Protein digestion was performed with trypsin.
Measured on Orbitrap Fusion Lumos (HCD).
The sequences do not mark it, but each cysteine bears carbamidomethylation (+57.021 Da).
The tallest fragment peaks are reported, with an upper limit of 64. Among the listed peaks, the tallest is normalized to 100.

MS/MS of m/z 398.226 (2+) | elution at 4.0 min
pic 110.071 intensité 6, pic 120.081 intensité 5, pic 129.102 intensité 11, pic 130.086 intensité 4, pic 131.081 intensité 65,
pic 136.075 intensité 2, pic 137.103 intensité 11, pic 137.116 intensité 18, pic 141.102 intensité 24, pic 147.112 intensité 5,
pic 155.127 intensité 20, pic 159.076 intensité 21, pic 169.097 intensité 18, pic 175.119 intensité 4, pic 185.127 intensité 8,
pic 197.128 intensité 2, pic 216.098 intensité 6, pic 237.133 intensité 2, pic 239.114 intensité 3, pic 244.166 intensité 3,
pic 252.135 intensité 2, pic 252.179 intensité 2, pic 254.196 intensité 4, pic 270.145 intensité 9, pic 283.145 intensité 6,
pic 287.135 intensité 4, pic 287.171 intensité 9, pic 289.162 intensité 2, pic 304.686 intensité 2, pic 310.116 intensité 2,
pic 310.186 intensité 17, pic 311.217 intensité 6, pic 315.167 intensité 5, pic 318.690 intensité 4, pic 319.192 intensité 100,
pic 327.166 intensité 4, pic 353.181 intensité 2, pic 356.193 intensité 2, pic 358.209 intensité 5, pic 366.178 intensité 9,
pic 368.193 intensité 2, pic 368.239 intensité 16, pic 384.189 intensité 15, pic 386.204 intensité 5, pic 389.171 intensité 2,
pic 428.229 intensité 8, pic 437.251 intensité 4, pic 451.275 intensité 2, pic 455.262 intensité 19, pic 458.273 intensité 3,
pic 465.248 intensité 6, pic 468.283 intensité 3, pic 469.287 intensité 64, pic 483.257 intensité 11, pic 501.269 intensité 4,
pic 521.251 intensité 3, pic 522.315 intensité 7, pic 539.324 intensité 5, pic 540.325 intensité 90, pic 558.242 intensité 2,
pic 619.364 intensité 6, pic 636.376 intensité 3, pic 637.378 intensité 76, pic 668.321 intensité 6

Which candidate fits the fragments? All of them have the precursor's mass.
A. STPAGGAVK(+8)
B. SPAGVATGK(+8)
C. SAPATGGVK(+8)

C, that is, SAPATGGVK(+8).

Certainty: high, 99%
Matched peaks: 131.08 -> a2; 137.12 -> y1-H2O; 141.10 -> internal AP-CO; 155.13 -> y1; 159.08 -> b2; 169.10 -> internal AP; 216.10 -> internal TGG; 252.14 -> internal PAT-H2O; 254.20 -> y2; 270.15 -> internal PAT; 287.14 -> internal ATGG; 310.19 -> y7-H2O²⁺; 311.22 -> y3; 315.17 -> internal TGGV; 319.19 -> y7²⁺; 327.17 -> b4; 368.24 -> y4; 384.19 -> internal PATGG; 451.28 -> y5-H2O; 469.29 -> y5; 483.26 -> internal PATGGV; 522.32 -> y6-H2O; 540.33 -> y6; 619.36 -> y7-H2O; 637.38 -> y7